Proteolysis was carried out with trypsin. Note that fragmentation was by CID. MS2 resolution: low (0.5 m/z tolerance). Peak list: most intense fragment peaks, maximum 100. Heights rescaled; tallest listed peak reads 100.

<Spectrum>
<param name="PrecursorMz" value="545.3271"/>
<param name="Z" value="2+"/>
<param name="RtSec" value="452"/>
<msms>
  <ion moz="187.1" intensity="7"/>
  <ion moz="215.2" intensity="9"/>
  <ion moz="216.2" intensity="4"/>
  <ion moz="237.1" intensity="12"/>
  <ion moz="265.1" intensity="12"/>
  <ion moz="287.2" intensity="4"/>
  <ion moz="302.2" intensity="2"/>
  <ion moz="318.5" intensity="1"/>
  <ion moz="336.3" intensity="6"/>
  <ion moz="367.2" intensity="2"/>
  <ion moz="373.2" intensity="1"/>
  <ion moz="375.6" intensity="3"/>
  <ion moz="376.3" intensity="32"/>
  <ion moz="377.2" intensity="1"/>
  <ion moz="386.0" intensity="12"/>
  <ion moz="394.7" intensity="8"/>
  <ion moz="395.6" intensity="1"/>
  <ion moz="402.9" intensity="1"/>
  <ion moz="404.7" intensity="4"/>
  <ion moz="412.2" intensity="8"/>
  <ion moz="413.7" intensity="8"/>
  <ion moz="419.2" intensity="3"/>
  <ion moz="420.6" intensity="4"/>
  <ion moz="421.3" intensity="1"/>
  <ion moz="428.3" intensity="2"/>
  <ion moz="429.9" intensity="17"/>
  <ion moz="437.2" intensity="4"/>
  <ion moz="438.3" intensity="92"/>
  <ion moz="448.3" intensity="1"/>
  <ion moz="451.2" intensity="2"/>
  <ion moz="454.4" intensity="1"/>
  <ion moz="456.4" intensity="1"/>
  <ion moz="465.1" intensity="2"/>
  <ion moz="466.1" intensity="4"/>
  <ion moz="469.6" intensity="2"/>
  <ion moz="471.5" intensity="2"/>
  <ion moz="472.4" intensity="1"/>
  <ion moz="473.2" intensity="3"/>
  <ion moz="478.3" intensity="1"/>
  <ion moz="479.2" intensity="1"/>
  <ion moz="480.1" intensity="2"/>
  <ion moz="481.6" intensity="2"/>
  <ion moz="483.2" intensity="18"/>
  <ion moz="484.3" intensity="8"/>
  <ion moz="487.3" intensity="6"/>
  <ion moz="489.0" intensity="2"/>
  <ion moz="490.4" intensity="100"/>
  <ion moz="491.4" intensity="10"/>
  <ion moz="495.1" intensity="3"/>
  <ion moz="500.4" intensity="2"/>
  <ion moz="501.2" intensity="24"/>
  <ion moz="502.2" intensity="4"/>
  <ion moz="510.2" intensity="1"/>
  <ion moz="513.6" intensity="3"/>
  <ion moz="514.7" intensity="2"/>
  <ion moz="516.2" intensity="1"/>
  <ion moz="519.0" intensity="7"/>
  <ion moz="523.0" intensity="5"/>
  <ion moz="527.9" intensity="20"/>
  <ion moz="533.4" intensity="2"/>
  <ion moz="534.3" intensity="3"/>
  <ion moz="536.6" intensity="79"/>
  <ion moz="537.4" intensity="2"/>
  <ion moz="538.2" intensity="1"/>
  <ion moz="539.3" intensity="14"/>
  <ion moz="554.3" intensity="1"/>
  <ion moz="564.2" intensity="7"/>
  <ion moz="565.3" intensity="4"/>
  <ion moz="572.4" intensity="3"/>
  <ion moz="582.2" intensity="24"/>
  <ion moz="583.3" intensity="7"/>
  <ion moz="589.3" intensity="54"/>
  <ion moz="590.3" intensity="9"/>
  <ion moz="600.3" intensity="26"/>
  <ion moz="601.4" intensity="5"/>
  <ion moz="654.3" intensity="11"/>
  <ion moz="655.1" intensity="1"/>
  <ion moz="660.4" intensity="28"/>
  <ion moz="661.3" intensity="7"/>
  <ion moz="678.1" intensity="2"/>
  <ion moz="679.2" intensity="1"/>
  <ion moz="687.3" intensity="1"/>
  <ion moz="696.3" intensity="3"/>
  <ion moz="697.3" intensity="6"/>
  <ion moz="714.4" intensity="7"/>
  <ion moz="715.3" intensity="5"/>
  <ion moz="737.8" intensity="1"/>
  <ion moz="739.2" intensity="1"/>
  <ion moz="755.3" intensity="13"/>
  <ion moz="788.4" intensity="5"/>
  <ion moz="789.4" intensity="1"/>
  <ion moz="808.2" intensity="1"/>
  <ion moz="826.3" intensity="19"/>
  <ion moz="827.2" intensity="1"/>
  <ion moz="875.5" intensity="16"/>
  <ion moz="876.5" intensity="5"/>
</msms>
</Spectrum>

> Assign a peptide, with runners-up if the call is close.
{"TISQAVNK(tmt)": 0.99}

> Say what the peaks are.
187.1 (a2), 215.2 (b2), 376.3 (y1), 377.2 (y1 13C), 394.7 (y5(2+)), 412.2 (b4-H2O), 438.3 (y6(2+)), 483.2 (b5-H2O), 490.4 (y2), 491.4 (y2 13C), 501.2 (b5), 502.2 (b5 13C), 536.6 (prec-H2O(2+)), 582.2 (b6-H2O), 589.3 (y3), 590.3 (y3 13C), 600.3 (b6), 601.4 (b6 13C), 660.4 (y4), 661.3 (y4 13C), 696.3 (b7-H2O), 697.3 (b7-NH3), 714.4 (b7), 788.4 (y5), 789.4 (y5 13C), 875.5 (y6), 876.5 (y6 13C)

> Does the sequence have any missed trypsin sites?
No site was missed.

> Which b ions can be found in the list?
b2, b5, b6 and b7.

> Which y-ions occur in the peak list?
y1, y2, y3, y4, y5 and y6.